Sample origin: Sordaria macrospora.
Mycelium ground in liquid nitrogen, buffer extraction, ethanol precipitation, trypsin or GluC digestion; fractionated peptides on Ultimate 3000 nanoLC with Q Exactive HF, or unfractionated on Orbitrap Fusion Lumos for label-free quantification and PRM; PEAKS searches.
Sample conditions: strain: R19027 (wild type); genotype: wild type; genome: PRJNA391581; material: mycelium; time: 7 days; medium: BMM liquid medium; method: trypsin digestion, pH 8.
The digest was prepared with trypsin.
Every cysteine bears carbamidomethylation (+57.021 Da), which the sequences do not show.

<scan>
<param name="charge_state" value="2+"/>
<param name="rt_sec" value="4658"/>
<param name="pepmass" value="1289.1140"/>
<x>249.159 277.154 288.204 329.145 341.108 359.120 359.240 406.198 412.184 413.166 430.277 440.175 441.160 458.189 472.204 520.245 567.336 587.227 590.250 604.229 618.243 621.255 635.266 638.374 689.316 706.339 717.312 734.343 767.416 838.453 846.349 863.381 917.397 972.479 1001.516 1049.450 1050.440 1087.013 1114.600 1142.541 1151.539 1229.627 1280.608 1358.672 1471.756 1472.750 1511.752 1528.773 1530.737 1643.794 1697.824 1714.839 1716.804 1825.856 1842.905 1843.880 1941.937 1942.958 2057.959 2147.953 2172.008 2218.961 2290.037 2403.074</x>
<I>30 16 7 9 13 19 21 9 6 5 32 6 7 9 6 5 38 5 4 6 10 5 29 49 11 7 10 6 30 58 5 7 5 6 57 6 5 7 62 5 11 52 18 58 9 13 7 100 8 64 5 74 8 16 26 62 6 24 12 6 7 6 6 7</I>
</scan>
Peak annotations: 288.204 is y2 +IR; 359.240 is y3 +A; 430.277 is y4 +A; 567.336 is y5 +H; 638.374 is y6 +A; 767.416 is y7 +E; 838.453 is y8 +A; 1001.516 is y9 +Y; 1114.600 is y10 +L; 1229.627 is y11 +D; 1358.672 is y12 +E; 1471.756 is y13 +L; 1528.773 is y14 +G; 1643.794 is y15 +D; 1714.839 is y16 +A; 1843.880 is y17 +E; 1942.958 is y18 +V; 2057.959 is y19 +D; 2172.008 is y20 +N; 277.154 is b2 +YI; 406.198 is b3 +E; 520.245 is b4 +N; 635.266 is b5 +D; 734.343 is b6 +V; 863.381 is b7 +E; 1049.450 is b9 +AD; 2147.953 is b19; 2218.961 is b20 +A; 1511.752 is y14-NH3; 1697.824 is y16-NH3; 1825.856 is y17-H2O; 618.243 is b5-NH3; 717.312 is b6-NH3; 846.349 is b7-NH3; 917.397 is b8-NH3; 249.159 is a2; 706.339 is a6; 1280.608 is p-NH3^2; 329.145 is internal NDV; 341.108 is internal END-H2O; 359.120 is internal END; 458.189 is internal ENDV; 472.204 is internal IEND; 1472.750 is y13 isotope
Assignment: YIENDVEADGLEDLYAEAHAAIR
Confidence in the match: 0.99
Molecular formula: C112H169N29O41 | Theoretical neutral mass: 2576.2031 Da | Mass error: +4.0 ppm | Share of listed intensity explained: 88% | Bond coverage: 20 of 22 | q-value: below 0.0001 | Protein: Large ribosomal subunit protein uL18 C-terminal eukaryotes domain-containing protein (SMACR_05557, A0A8S8ZYM3) | Location: 64-86 | Taxon: Sordaria macrospora | Neutral mass: 2576.213 Da